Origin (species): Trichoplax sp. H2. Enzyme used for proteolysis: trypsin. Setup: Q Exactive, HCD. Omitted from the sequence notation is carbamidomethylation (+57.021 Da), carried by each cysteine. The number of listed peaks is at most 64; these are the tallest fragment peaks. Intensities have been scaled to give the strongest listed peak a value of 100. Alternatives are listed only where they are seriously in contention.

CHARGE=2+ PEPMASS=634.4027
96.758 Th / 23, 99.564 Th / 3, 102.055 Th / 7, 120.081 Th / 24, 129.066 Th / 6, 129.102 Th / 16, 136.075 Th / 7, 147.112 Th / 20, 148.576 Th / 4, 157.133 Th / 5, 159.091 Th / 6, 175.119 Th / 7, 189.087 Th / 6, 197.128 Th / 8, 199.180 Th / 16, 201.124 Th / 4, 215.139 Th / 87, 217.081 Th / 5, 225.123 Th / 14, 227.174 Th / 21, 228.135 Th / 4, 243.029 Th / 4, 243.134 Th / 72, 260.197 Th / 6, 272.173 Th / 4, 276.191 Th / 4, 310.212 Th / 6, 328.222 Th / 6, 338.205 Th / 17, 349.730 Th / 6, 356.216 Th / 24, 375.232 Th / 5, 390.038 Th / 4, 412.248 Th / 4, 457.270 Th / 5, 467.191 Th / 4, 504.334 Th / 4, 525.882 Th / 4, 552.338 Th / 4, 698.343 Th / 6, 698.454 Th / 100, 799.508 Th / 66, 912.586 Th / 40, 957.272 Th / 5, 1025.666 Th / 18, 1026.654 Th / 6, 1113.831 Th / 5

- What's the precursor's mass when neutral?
  1266.791 Da = 2 × (m/z − 1.00728).

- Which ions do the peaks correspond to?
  [(175.119, "y_1 +R"), (375.232, "y_3 +IS"), (698.454, "y_6 +PII"), (349.730, "y_6(2+)"), (799.508, "y_7 +T"), (912.586, "y_8 +L"), (1025.666, "y_9 +L"), (243.134, "b_2 +EL"), (356.216, "b_3 +L"), (504.334, "y_9-H2O(2+)"), (225.123, "b_2-H2O"), (338.205, "b_3-H2O"), (552.338, "b_5-H2O"), (102.055, "a_1"), (215.139, "a_2"), (328.222, "a_3"), (199.180, "LL-CO internal"), (201.124, "IS internal"), (227.174, "LL internal")]

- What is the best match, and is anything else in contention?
  ELLLTPIIISR
Confidence: 0.99

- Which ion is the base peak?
  Ion: y_6. m/z: 698.454. Corresponds to the last 6 residues (PIIISR), charge 1+.